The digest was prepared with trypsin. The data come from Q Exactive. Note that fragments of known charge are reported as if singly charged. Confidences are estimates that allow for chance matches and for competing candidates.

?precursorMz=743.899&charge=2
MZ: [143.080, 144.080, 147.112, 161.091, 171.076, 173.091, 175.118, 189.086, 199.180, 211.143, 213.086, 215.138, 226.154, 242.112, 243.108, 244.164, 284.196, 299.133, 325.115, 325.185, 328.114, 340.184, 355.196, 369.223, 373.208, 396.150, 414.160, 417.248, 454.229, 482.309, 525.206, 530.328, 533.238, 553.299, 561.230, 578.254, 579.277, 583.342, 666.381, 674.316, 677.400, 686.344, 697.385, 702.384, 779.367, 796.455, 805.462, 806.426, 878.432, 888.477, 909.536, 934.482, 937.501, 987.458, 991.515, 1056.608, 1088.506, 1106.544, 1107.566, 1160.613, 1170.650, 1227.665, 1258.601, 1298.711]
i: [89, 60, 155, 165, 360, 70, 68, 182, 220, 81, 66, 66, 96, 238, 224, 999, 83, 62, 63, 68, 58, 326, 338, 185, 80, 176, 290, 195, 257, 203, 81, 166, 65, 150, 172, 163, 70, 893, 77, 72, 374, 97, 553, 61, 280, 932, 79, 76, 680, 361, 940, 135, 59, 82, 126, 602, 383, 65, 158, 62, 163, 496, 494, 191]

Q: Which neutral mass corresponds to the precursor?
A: Subtract 1.00728 from the m/z and multiply the result by 2: 1485.783 Da.

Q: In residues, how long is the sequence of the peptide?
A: Length: 14 residues.

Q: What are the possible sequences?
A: STAGNFLVNPLEPK (confident, 99%)

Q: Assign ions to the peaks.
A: 244.164: y2 | 909.536: y8 | 796.455: y7 | 583.342: y5 | 1056.608: y9 | 697.385: y6 | 1227.665: y11 | 171.076: b2-18 | 355.196: y3-18 | 340.184: internal PLE | 414.160: b5-17 | 454.229: internal NPLE | 242.112: b3-18 | 243.108: internal AGN | 1298.711: y12 | 189.086: b2 | 561.230: b6-17 | 161.091: a2 | 578.254: b6 | 1170.650: y10 | 147.112: y1 | 226.154: y2-18 | 211.143: internal PL | 373.208: y3 | 674.316: b7-17 | 173.091: internal TA | 325.185: internal NPL | 299.133: b4-18

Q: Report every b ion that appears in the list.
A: b2 and b6.

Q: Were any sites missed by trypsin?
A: Zero missed sites.

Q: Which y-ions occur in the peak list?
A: y1, y2, y3, y5, y6, y7, y8, y9, y10, y11 and y12.